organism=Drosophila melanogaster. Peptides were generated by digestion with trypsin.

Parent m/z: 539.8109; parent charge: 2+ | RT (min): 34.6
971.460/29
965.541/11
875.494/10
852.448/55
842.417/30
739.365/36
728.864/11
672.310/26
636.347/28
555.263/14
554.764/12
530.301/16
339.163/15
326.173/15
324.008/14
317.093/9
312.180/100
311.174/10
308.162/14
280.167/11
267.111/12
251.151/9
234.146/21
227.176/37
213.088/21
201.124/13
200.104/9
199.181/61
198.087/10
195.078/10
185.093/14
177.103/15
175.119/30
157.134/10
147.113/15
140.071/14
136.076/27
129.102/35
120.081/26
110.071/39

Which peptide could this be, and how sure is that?
ILLGSDFVSK
Reliability: confident, 99%
Lower-ranked matches: none

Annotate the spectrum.
y1 (147.113) | y2 (234.146) | y7 (739.365) | y8 (852.448) | y9 (965.541) | b2 (227.176) | y1-H2O (129.102) | a2 (199.181) | imm(F) (120.081)

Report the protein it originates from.
HEAT repeat-containing protein 1 homolog (Heatr1, Q9VM75), residues 631 to 640.

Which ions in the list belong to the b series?
b2.

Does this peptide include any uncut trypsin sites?
No missed cleavages.